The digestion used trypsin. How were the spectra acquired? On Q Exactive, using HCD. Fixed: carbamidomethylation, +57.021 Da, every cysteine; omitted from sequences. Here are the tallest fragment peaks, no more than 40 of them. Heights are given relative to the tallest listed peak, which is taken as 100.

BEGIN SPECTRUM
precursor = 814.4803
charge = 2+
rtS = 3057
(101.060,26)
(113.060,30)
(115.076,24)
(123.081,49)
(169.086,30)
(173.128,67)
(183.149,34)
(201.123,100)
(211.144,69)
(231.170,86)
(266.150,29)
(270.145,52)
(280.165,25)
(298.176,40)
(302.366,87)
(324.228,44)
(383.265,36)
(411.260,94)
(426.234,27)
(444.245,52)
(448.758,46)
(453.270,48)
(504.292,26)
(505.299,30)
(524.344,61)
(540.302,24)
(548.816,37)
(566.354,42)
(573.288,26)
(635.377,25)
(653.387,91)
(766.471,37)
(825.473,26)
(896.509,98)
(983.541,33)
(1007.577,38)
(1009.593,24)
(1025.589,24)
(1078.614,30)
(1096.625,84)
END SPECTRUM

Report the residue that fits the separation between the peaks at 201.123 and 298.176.
gap=97.053; residue=proline (P); residue mass=97.053

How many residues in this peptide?
Peptide length = 16 residues.

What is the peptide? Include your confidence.
ISPLIELSTAALSTVL, secure, 99%

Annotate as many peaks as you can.
173.128 a2; 183.149 int PL-CO; 201.123 b2; 211.144 int PL; 231.170 y2; 280.165 b3-H2O; 298.176 b3; 324.228 int PLI; 383.265 a4; 411.260 b4; 453.270 int PLIE; 524.344 b5; 566.354 int PLIEL; 635.377 b6-H2O; 653.387 b6; 766.471 b7; 1007.577 b10-H2O; 1025.589 b10; 1078.614 b11-H2O; 1096.625 b11

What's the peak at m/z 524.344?
That peak, m/z 524.344, is b5: the first 5 residues (ISPLI), charge 1+.